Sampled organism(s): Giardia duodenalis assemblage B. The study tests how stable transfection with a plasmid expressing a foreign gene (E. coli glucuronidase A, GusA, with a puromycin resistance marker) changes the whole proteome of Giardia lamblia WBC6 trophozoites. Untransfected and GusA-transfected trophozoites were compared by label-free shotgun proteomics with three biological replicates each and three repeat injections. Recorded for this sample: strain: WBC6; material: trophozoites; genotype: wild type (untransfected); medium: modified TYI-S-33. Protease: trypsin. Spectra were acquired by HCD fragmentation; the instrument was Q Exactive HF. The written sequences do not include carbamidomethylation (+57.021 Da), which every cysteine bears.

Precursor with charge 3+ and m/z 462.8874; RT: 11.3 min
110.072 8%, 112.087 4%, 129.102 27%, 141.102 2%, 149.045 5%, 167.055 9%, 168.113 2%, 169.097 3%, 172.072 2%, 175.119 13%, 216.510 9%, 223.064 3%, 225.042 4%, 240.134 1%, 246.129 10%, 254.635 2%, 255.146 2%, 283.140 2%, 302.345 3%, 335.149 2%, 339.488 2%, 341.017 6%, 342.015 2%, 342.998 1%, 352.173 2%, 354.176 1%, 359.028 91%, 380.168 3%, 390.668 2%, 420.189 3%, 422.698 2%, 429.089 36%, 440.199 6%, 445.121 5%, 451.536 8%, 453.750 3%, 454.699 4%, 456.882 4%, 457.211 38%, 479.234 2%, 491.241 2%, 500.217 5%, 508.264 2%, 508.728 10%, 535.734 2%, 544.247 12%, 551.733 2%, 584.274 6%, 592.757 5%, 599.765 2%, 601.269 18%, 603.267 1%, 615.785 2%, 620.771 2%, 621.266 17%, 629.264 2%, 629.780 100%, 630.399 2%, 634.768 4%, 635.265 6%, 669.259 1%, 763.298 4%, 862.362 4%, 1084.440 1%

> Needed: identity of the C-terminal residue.
It is arginine (R).

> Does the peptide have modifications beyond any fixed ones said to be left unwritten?
No modification to report.

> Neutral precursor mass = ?
In daltons, 1385.640, from (m/z − 1.00728) × 3.

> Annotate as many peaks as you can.
175.119 = y1+ +R | 246.129 = y3++ +CR | 390.668 = y5++ +CE | 440.199 = y6++ +V | 508.728 = y7++ +H | 544.247 = y8++ +A | 601.269 = y9++ +N | 629.780 = y10++ +G | 420.189 = y10+++ | 508.264 = b5+ | 254.635 = b5++ | 603.267 = y4-NH3+ | 763.298 = y5-NH3+ | 862.362 = y6-NH3+ | 500.217 = y7-NH3++ | 535.734 = y8-NH3++ | 592.757 = y9-NH3++ | 620.771 = y10-H2O++ | 621.266 = y10-NH3++ | 168.113 = b2-H2O+ | 169.097 = b2-NH3+ | 283.140 = b3-NH3+ | 354.176 = b4-NH3+ | 456.882 = parent-H2O+++ | 457.211 = parent-NH3+++ | 172.072 = int(GN) | 380.168 = int(GNAH) | 110.072 = imm. H | 112.087 = imm. R-NH3

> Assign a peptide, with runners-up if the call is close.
{"KGNAHVCECRR": "99%"}